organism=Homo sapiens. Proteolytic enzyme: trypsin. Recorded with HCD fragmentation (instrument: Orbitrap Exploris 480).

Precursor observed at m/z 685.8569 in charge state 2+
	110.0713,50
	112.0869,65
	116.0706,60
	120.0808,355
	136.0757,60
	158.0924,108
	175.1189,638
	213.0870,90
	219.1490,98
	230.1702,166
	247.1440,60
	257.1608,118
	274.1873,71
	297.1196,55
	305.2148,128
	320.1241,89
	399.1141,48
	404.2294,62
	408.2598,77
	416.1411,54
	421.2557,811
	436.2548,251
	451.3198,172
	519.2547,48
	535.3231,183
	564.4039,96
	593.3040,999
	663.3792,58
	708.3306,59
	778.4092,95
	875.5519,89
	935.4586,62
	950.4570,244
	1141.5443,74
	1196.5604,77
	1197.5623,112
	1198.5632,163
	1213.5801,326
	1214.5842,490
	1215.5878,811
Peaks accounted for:
  175.1189 y1 +R
  274.1873 y2 +V
  421.2557 y3 +F
  593.3040 y5 +GD
  708.3306 y6 +D
  935.4586 y8 +VQ
  436.2548 b1 +(tmtpro)-M
  535.3231 b2 +V
  663.3792 b3 +Q
  778.4092 b4 +D
  950.4570 b6 +GD
  158.0924 y1-NH3
  257.1608 y2-NH3
  404.2294 y3-NH3
  519.2547 y4-NH3
  408.2598 a1
  219.1490 int FV-CO
  247.1440 int FV
  320.1241 int GDF
  416.1411 int QDGD
  112.0869 Imm-R-NH3
  120.0808 Imm-F
  305.2148 intact tag
Call: (tmtpro)-MVQDGDFVR, high
Modifications: a TMTpro tag on the N-terminus | Chemical formula: C53[13C]7H96N14[15N]2O18S | Calculated mass: 1369.6985 Da | Error: +0.6 ppm | Bond coverage: 7 of 8 | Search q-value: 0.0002 | Protein match: Peptidyl-prolyl cis-trans isomerase FKBP10 (FKBP10, Q96AY3) | Position in protein: 170-178 | Organism: Homo sapiens | Measured neutral mass: 1369.699 Da | Order not fixed by the main ion series: G5-D6